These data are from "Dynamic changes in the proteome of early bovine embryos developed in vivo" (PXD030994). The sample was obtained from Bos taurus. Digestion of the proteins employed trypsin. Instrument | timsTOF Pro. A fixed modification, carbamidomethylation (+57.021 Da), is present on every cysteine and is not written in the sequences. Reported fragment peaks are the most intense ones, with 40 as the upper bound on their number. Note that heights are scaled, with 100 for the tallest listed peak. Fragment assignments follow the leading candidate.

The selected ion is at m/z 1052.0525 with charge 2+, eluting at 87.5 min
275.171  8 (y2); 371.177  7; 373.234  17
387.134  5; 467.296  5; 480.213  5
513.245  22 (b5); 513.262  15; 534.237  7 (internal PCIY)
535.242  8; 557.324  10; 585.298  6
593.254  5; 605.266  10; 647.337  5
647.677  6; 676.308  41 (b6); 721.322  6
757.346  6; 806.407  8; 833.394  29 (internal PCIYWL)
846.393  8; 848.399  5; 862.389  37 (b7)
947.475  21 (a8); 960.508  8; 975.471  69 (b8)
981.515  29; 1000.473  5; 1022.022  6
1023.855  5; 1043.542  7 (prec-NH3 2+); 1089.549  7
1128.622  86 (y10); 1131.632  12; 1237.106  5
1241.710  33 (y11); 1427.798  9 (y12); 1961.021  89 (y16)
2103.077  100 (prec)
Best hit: AAPCIYWLPLTDSQIVQK
Probability: 0.90
Not ruled out: none
PTMs: only the fixed ones
Calculated monoisotopic mass: 2102.0870 Da
Error: +1.6 ppm
Explained intensity: 72%
Backbone bonds with an ion: 6 of 17
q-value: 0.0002
Protein's organism: Bos taurus
Observed mass: 2102.090 Da
Order not shown by the fragments: P3-I5, P9-V16, Q17-K18